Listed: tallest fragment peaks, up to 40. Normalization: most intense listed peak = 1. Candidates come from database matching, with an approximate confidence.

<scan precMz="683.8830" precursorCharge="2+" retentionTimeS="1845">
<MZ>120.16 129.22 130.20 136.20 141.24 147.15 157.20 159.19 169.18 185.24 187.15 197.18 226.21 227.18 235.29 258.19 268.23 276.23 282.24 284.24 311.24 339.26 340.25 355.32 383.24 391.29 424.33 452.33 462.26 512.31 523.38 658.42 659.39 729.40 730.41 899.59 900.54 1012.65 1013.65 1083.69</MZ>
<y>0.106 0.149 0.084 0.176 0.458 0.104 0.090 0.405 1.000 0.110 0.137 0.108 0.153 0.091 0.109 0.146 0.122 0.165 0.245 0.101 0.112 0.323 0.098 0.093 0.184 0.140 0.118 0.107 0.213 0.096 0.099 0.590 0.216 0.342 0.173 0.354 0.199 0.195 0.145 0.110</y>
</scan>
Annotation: 147.15 (y1), 276.23 (y2), 391.29 (y3), 462.26 (y4), 658.42 (y6), 729.40 (y7), 899.59 (y9), 1012.65 (y10), 1083.69 (y11), 187.15 (b2), 284.24 (b3), 355.32 (b4), 129.22 (y1-H2O), 258.19 (y2-H2O), 169.18 (b2-H2O), 159.19 (a2), 659.39 (y6 M+1), 730.41 (y7 M+1), 900.54 (y9 M+1), 1013.65 (y10 M+1)
First choice: SVPALGIAPVADEK, probability 0.99
Chemical formula: C61H103N15O20
Theoretical neutral mass: 1365.7504 Da
Error: +0.8 ppm
Share of listed intensity explained: 62%
Bond coverage: 10 of 13
Protein: Longitudinals lacking protein, isoforms A/B/D/L isoform X1 (LOC725336, A0A7M7GUY0)
Protein's organism: Apis mellifera
Neutral mass: 1365.751 Da
Specificity: one end was not made by the enzyme
Residues whose order the peaks leave open: S1-V2, G6-I7, P9-V10

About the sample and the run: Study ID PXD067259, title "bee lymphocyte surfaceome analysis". The biological source of the sample is Apis mellifera. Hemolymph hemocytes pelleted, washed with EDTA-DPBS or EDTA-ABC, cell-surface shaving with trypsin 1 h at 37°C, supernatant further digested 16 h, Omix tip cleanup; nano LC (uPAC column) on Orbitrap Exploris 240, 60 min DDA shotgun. Conditions of this sample: material: hemocytes; extract: cell-surface tryptic shaving peptides. Proteolysis: trypsin. Instrument: Orbitrap Exploris 240; fragmentation: HCD. MS2 resolution: low (0.5 m/z tolerance).